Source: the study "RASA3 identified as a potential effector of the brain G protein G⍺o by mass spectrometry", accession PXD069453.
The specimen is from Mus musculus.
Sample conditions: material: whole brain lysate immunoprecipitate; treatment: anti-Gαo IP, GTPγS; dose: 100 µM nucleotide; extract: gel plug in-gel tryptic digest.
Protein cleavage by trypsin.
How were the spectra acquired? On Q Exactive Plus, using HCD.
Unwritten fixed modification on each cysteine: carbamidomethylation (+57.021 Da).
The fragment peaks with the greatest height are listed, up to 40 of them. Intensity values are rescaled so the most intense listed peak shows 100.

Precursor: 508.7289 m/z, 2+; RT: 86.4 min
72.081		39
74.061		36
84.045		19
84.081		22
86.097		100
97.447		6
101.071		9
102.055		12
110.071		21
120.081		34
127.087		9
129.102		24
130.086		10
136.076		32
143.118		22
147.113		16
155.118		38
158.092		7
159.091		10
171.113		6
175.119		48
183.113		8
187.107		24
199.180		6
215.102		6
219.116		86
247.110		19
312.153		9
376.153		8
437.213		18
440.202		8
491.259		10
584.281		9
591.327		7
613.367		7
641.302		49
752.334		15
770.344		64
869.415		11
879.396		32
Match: M[+15.9949]VEGFFDR
Assignment confidence: 0.99
Molecular formula: C45H65N11O14S
Precursor error: -0.1 ppm
Bonds covered: 6 of 7
Order not shown by the fragments: F6-D7
Peak annotations:
175.119  y1
437.213  y3
584.281  y4
641.302  y5
770.344  y6
869.415  y7
247.110  b2
376.153  b3
158.092  y1-17
312.153  y5-18^2
752.334  y6-18
183.113  b2-64
219.116  a2
72.081  immonium V
84.045  immonium E-18
102.055  immonium E
120.081  immonium F